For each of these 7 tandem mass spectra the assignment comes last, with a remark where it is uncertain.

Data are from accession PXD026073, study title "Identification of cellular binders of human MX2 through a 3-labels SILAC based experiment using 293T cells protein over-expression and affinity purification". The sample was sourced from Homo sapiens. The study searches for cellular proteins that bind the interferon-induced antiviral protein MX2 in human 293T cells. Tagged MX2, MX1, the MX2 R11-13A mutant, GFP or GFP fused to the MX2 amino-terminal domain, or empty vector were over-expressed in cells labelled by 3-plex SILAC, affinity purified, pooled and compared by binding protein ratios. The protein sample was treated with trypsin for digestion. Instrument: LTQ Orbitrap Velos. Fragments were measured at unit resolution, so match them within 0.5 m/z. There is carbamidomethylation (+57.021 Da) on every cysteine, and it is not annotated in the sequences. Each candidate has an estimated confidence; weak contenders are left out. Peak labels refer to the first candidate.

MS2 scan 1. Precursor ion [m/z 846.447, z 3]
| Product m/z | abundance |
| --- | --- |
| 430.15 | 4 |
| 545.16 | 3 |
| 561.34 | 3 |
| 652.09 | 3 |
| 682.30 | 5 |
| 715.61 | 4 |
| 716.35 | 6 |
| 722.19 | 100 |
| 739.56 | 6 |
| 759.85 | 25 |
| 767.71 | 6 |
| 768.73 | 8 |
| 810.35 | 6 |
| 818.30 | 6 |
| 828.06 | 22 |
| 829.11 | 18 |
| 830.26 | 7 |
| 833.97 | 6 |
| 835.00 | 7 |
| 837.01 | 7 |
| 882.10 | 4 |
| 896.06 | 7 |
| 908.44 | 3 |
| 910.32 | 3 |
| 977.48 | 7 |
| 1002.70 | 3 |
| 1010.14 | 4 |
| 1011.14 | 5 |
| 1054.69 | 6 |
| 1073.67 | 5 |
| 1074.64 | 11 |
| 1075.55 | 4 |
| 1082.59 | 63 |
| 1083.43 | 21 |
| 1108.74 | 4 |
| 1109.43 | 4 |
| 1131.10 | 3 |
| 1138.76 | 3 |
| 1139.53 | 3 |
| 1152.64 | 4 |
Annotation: 430.15 y4, 545.16 y5, 682.30 y6, 910.32 y8, 896.06 y16^2, 977.48 y17^2, 1082.59 y19^2, 722.19 y19^3, 759.85 y20^3, 1054.69 b18^2
Ranking:
  FLIPIYHQVAVQFADLHDTPGR | strong, 90%
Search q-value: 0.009; Neutral mass: 2536.319 Da; Termini: one end was not made by the enzyme

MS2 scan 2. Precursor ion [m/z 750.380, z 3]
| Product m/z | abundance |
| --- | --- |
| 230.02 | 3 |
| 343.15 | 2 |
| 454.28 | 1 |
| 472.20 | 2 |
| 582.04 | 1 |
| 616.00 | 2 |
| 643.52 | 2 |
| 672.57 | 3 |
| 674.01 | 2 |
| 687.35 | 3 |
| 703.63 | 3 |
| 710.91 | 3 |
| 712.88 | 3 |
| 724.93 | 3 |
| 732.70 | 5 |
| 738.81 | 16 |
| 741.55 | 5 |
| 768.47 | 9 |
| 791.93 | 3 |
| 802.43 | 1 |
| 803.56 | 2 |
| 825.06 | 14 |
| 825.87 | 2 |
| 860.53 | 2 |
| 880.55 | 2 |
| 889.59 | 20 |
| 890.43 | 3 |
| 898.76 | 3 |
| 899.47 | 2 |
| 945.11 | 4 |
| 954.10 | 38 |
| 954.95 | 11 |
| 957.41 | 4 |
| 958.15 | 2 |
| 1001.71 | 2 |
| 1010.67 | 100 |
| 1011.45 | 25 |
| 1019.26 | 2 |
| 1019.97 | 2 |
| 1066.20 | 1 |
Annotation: 768.47 y13^2, 825.06 y14^2, 889.59 y15^2, 954.10 y16^2, 1010.67 y17^2, 230.02 b2, 343.15 b3, 472.20 b4, 945.11 y16-H2O^2
Ranking:
  TQLEELEDELQATEDAK[Label:13C(6)15N(2)]LR[Label:13C(6)15N(4)] | strong, 90%
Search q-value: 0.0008; Neutral mass: 2248.118 Da

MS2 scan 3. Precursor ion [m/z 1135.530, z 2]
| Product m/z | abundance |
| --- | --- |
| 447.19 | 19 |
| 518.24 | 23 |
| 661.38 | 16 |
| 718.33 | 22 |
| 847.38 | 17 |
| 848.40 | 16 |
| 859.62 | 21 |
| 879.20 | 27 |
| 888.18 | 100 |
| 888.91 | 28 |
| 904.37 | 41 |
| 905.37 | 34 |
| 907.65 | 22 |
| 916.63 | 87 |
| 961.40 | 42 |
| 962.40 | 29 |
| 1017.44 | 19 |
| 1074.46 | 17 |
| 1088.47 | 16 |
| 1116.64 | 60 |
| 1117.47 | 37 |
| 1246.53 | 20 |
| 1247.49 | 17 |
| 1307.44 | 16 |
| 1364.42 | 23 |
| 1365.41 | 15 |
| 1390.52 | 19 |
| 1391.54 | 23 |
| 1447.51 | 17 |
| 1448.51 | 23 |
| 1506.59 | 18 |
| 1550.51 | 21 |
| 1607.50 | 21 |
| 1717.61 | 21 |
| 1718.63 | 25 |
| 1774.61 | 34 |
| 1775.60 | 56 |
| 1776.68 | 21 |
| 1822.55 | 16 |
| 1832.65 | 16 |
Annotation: 1506.59 b12, 718.33 b6-H2O, 904.37 b7-H2O, 1246.53 b10-H2O, 518.24 y4 or b4, 1247.49 b10-H2O M+1
Ranking:
  LEFQSMWNDLKNMN[Deamidated]LEEK | very weak, 25%
  LEFQSMWNDLKNMNLEEK with an M+1 precursor | very weak, 10%
  LEFQSMWNDLKN[Deamidated]MNLEEK | very weak, 5%
Either deamidation, or the instrument picked a heavier isotope.
Neutral mass: 2269.045 Da

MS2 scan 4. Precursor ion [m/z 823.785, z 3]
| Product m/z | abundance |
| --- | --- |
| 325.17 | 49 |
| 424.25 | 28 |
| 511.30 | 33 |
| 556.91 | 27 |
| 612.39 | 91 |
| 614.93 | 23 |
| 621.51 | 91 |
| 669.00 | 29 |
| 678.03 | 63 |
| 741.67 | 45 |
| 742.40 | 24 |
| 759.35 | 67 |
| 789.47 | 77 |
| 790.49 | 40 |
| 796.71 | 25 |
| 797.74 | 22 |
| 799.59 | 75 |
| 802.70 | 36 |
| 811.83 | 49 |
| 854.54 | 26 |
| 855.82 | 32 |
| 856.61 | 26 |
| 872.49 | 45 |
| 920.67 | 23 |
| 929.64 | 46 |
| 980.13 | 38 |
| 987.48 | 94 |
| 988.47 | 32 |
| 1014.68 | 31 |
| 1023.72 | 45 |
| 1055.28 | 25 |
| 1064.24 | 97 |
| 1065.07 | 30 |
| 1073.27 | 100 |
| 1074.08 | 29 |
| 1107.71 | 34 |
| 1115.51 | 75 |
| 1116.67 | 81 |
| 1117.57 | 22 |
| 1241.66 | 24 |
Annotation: 325.17 y3, 424.25 y4, 511.30 y5, 612.39 y6, 759.35 y7, 872.49 y8, 987.48 y9, 1115.51 y10, 614.93 y11^2, 789.47 b7, 556.91 b10^2, 1241.66 b11, 621.51 b11^2, 678.03 b12^2, 799.59 b14^2, 855.82 b15^2, 929.64 b16^2, 980.13 b17^2, 1023.72 b18^2, 1073.27 b19^2, 1116.67 b20^2, 854.54 y8-H2O, 669.00 b12-H2O^2, 920.67 b16-H2O^2, 1014.68 b18-H2O^2, 1064.24 b19-H2O^2, 1107.71 b20-H2O^2, 742.40 y7-NH3 or b13^2, 790.49 b7 M+1, 988.47 y9 M+1
Ranking:
  TLR[Label:13C(6)]DPSLPLLELQDIM[Oxidation]TSVSGR[Label:13C(6)] | very strong, 99%
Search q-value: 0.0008; Neutral mass: 2468.333 Da

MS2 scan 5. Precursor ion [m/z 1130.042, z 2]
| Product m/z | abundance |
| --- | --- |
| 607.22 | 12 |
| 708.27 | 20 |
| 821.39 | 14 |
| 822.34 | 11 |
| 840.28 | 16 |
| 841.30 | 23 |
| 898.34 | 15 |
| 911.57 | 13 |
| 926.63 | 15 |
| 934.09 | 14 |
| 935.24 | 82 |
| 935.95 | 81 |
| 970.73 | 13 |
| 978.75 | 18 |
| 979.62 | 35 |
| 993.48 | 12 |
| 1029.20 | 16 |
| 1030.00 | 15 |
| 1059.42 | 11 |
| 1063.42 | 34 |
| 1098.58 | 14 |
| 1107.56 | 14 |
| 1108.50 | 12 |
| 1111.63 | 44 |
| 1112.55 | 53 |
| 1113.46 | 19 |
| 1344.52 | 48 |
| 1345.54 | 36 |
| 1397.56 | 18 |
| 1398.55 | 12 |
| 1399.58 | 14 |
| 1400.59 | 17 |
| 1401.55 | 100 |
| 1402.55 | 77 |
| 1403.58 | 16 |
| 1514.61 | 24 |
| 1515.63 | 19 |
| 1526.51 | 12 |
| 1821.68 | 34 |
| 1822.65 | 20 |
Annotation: 607.22 y5, 708.27 y6, 821.39 y7, 1063.42 y9, 1344.52 y12, 1401.55 y13, 1514.61 y14, 935.24 y17^2, 978.75 y18^2, 840.28 b8-H2O, 841.30 b8-NH3, 898.34 b9-NH3, 1345.54 y12 M+1, 1402.55 y13 M+1, 1515.63 y14 M+1
Ranking:
  SNTSPEELGPLANQLTSDYGR[Label:13C(6)15N(4)] | very strong, 99%
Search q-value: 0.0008; Neutral mass: 2258.069 Da

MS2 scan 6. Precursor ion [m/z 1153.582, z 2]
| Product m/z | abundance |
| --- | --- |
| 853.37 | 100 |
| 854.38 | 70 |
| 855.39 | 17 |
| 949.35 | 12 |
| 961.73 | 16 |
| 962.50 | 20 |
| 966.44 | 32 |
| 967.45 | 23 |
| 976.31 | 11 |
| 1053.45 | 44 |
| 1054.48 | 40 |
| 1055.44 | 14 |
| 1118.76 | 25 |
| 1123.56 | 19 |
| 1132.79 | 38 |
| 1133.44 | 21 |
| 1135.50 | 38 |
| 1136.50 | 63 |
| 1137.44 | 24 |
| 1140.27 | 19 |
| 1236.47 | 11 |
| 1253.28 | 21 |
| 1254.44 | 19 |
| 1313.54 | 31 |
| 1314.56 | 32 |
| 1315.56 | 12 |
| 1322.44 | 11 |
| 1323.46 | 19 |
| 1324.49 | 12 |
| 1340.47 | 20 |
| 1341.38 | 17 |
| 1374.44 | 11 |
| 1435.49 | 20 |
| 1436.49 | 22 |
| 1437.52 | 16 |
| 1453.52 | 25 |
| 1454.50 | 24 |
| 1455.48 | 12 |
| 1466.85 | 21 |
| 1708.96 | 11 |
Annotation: 853.37 y7, 966.44 y8, 1053.45 y9, 1313.54 y11, 1140.27 b10, 1340.47 b12, 1453.52 b13, 976.31 b9-NH3, 1236.47 b11-NH3, 1322.44 b12-H2O, 1323.46 b12-NH3, 1435.49 b13-H2O, 1436.49 b13-NH3, 949.35 y8-NH3 or y16^2, 854.38 y7 M+1, 967.45 y8 M+1, 1324.49 b12-NH3 M+1, 1341.38 b12 M+1, 1437.52 b13-NH3 M+1, 1454.50 b13 M+1
Ranking:
  GMYGIENEVFLSLPCILNAR[Label:13C(6)15N(4)] | strong, 90%
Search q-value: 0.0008; Neutral mass: 2305.149 Da

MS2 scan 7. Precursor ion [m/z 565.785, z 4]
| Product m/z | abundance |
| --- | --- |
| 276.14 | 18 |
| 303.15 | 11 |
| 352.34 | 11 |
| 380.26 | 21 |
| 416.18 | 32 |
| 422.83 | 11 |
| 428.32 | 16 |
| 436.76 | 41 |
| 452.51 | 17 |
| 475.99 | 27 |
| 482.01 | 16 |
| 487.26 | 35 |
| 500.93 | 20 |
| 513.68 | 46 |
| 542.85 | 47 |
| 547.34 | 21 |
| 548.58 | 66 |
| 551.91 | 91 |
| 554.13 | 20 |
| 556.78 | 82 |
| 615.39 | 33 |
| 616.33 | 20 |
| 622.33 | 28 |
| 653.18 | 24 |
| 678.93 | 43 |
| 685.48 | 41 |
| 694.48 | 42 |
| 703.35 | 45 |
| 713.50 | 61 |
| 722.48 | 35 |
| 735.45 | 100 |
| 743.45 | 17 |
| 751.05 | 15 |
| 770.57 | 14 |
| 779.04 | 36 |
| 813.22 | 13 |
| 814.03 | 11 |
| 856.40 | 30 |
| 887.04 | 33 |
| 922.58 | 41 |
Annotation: 303.15 y2, 416.18 y3, 487.26 y4, 703.35 y6, 352.34 y6^2, 452.51 y8^2, 694.48 y12^2, 751.05 y13^2, 380.26 b6^2, 436.76 b7^2, 500.93 b8^2, 622.33 b10^2, 678.93 b11^2, 722.48 b12^2, 779.04 b13^2, 887.04 b15^2, 922.58 b16^2
Ranking:
  CRGQQEIQDQLSLSEALQR with an M+1 precursor | very strong, 99%
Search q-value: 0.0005; Neutral mass: 2259.111 Da (M+1 peak)